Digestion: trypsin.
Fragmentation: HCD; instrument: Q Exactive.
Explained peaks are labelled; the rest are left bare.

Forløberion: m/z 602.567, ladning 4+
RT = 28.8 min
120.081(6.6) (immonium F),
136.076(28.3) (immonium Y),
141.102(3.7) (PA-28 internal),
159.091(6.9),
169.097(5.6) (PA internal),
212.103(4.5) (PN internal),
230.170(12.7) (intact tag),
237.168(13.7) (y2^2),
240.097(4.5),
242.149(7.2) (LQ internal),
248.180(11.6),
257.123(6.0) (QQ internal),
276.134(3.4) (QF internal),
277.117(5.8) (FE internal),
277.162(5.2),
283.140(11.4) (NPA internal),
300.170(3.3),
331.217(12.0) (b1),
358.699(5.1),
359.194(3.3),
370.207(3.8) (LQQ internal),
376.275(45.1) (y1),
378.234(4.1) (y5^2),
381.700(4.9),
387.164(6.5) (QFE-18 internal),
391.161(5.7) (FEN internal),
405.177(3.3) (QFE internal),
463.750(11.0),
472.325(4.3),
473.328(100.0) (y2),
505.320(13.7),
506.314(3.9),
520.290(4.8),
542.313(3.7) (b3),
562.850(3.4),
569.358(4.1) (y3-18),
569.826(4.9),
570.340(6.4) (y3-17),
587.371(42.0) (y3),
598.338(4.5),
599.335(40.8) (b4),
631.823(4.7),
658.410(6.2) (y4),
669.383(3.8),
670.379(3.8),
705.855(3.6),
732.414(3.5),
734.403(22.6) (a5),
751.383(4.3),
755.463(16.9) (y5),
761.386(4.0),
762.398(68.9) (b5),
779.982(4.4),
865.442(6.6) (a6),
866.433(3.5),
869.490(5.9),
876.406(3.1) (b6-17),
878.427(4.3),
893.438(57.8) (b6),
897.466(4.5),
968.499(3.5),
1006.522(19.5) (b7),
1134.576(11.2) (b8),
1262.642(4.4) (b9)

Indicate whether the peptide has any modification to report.
Yes, namely a TMT 6/10/11-plex tag on the N-terminus and a TMT 6/10/11-plex tag on K17.

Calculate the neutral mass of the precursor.
Taking the proton mass 1.00728 off the m/z and then multiplying by 4 gives 2406.239 Da.

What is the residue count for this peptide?
It has 17 residues.

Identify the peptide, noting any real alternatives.
(+229.16)-TPNGYMLQQFENPANPK(+229.16)
Confidence: 99%

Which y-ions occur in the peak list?
y1, y2, y3, y4 and y5.

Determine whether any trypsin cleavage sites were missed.
Zero missed sites.

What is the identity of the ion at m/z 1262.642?
The signal at m/z 1262.642 corresponds to b9, namely the first 9 residues (TPNGYMLQQ), charge 1+.

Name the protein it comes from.
Cysteine synthase 1 (OASA1, P47998), residues 139 to 155; number of other genes with the same peptide: 5.